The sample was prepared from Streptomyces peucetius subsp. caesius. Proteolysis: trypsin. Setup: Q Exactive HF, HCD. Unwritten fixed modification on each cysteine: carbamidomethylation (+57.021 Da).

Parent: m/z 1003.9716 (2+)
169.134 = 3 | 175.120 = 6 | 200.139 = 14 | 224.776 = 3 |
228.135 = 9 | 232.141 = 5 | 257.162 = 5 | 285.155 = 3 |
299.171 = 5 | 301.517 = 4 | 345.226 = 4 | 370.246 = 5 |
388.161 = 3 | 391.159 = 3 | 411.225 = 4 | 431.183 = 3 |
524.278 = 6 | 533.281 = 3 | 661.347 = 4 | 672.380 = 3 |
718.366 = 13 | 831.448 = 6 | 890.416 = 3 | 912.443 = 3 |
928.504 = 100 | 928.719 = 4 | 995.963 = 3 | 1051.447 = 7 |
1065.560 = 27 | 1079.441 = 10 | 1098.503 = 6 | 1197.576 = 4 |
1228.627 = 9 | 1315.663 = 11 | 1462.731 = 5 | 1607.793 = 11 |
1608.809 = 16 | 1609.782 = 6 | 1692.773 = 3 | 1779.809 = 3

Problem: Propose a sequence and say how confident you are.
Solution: NLSDDFSYHPLGGCVLGR
Confidence: secure, 99%
Next best: -

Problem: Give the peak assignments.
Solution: {"y_1": 175.120, "y_2": 232.141, "y_3": 345.226, "y_6": 661.347, "y_7": 718.366, "y_8": 831.448, "y_9": 928.504, "y_10": 1065.560, "y_10(2+)": 533.281, "y_11": 1228.627, "y_12": 1315.663, "y_13": 1462.731, "y_15": 1692.773, "y_16": 1779.809, "y_16(2+)": 890.416, "b_2": 228.135, "b_9": 1079.441, "a_2": 200.139, "a_9": 1051.447, "int SYH": 388.161}

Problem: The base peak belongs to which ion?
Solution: The signal at m/z 928.504 corresponds to y_9, namely the last 9 residues (PLGGCVLGR), charge 1+.